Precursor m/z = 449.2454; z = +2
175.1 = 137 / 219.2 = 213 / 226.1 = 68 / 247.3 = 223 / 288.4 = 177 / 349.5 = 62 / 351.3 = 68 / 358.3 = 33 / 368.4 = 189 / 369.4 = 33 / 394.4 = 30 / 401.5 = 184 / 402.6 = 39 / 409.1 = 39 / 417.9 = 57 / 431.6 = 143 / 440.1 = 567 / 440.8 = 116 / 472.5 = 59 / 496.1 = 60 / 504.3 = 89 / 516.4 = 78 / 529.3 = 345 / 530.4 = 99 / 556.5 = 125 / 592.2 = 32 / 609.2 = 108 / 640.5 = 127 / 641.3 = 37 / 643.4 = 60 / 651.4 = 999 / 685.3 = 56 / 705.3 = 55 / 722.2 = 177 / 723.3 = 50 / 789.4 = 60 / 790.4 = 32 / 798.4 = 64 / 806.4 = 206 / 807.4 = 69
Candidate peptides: {"VFFDLTR": "probable"}
Modified residues: none | Elemental formula: C43H64N10O11 | Calculated mass: 896.4756 Da | Intensity explained: 43% | Bonds covered: 4 of 6 | Protein: small monomeric GTPase (BEMITA_LOCUS8483, A0A9P0ADX3) | Species: Bemisia tabaci | Measured neutral mass: 896.476 Da | Order taken from the database: D4-T6
Ions assigned: 175.1: y1, 504.3: y4, 651.4: y5, 798.4: y6, 247.3: b2, 394.4: b3, 219.2: a2, 440.1: parent-H2O 2+

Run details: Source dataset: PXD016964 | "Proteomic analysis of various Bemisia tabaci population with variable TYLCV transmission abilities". Taxonomy: Bemisia tabaci. Experimental condition: material: whole adult insects; medium: cotton seedlings. The digesting enzyme was trypsin. Spectrometer: LTQ Orbitrap Velos. MS2 resolution: low (0.5 m/z tolerance).